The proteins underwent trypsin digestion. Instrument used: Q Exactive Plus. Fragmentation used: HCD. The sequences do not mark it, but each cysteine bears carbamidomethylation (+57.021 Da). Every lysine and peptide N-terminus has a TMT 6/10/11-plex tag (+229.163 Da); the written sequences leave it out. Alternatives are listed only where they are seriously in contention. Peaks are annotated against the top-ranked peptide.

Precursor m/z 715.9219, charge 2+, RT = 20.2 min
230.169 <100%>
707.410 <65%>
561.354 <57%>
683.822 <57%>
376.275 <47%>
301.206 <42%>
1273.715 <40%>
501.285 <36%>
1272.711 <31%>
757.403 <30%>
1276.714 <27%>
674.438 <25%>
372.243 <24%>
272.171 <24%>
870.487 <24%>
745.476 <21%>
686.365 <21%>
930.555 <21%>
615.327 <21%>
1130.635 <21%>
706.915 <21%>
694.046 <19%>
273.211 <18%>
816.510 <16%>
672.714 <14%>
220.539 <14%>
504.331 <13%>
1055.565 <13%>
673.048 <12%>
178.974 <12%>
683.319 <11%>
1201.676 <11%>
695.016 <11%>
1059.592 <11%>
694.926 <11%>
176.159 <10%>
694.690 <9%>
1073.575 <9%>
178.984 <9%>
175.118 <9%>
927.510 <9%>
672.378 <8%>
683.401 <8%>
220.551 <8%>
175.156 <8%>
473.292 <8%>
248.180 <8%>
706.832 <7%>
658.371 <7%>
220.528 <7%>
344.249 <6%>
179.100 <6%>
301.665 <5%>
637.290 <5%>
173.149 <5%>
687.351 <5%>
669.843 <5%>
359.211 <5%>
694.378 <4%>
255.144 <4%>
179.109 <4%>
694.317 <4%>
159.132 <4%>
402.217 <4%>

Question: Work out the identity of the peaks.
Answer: 376.275 = y1 +K | 504.331 = y2 +Q | 561.354 = y3 +G | 674.438 = y4 +L | 745.476 = y5 +A | 816.510 = y6 +A | 930.555 = y7 +N | 1059.592 = y8 +E | 1130.635 = y9 +A | 301.206 = b1 +A | 372.243 = b2 +A | 501.285 = b3 +E | 615.327 = b4 +N | 686.365 = b5 +A | 757.403 = b6 +A | 870.487 = b7 +L | 927.510 = b8 +G | 1055.565 = b9 +Q | 273.211 = a1 | 344.249 = a2 | 473.292 = a3 | 658.371 = a5 | 706.915 = prec-H2O 2+ | 707.410 = prec-NH3 2+ | 230.169 = tag ion

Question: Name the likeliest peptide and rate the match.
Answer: AAENAALGQK (confidence 99%)

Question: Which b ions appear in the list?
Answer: b1, b2, b3, b4, b5, b6, b7, b8 and b9.

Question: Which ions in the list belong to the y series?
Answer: y1, y2, y3, y4, y5, y6, y7, y8 and y9.

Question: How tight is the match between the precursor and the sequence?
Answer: The calculated m/z is 715.9220, so the error is -0.2 ppm.